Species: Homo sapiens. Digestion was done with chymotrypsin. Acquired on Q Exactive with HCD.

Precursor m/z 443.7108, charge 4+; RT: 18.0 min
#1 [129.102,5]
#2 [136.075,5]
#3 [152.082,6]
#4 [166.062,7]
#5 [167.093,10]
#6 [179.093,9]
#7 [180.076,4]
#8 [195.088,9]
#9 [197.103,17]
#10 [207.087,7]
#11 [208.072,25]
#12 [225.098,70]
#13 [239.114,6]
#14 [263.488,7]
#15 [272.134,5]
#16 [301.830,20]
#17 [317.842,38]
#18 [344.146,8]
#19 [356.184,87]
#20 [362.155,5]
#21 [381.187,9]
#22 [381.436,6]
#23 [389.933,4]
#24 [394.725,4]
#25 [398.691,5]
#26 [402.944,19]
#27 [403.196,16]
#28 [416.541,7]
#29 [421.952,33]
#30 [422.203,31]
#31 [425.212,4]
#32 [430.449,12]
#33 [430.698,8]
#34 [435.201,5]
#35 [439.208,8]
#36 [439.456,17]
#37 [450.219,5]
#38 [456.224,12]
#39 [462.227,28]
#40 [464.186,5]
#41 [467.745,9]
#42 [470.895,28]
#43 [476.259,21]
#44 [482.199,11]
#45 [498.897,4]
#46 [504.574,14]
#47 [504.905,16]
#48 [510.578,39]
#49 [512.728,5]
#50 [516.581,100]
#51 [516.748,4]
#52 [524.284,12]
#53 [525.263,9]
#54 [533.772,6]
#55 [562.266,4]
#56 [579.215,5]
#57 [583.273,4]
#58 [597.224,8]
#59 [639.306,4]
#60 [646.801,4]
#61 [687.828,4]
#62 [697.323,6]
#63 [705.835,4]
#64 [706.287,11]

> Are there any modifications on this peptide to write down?
No.

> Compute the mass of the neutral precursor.
Result 1770.814 Da; calc: (m/z − 1.00728) × 4.

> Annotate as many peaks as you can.
ion	m/z
y3	425.212
y4	524.284
y5	639.306
y7++	476.259
y7+++	317.842
y8++	533.772
y8+++	356.184
y11++	705.835
y11+++	470.895
y12+++	516.581
y13+++	562.266
y13++++	421.952
b2	225.098
b3	362.155
b6	706.287
y7-NH3++	467.745
y8-NH3++	525.263
y10-NH3++	646.801
y11-NH3++	697.323
b2-H2O	207.087
b3-H2O	344.146
a2	197.103
precursor-H2O++++	439.208
precursor-NH3++++	439.456
HT internal	239.114
DR internal	272.134
HTQD internal	482.199
imm. Y	136.075
y13++++ 13C	422.203

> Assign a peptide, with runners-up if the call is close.
SHHTQDDRRDVSRY (high, 99%)